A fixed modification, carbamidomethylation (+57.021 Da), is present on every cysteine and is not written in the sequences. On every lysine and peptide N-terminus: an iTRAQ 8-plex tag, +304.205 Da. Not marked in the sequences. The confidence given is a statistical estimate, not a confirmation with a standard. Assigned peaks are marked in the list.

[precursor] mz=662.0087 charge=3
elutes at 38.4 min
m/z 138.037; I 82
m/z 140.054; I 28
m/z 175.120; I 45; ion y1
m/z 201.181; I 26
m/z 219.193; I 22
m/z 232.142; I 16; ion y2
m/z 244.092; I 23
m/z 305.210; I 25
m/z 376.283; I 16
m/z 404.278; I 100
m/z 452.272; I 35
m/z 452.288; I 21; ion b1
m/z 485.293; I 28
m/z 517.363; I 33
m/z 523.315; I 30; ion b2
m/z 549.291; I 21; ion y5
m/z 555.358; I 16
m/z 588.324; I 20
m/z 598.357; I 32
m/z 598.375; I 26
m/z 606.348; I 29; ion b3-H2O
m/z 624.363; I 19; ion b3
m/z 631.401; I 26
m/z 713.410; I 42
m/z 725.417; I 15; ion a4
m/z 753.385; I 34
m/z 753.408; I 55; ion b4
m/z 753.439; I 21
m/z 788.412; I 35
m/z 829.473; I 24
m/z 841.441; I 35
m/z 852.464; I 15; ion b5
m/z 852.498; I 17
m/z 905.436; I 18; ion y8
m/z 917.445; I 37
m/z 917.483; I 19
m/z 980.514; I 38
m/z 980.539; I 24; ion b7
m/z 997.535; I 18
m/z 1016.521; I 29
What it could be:
#1 FATEVAGVQDLGM(+15.99)LGR (0.99)
Modifications: oxidation on M13
Monoisotopic mass: 1983.0402 Da
Precursor error: -18.1 ppm
Intensity explained: 26%
Bond coverage: 10 of 15
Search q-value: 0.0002

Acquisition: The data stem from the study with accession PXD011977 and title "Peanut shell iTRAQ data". This one is from Arachis hypogaea. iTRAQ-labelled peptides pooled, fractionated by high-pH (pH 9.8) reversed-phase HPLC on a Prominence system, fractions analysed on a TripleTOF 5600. Conditions of this sample: run type: fraction series; material: shell; extract: high-pH reversed-phase peptide fraction; itraq channels: mixed treatment conditions. The digest was prepared with trypsin. Tandem mass spectra were obtained on TripleTOF 5600.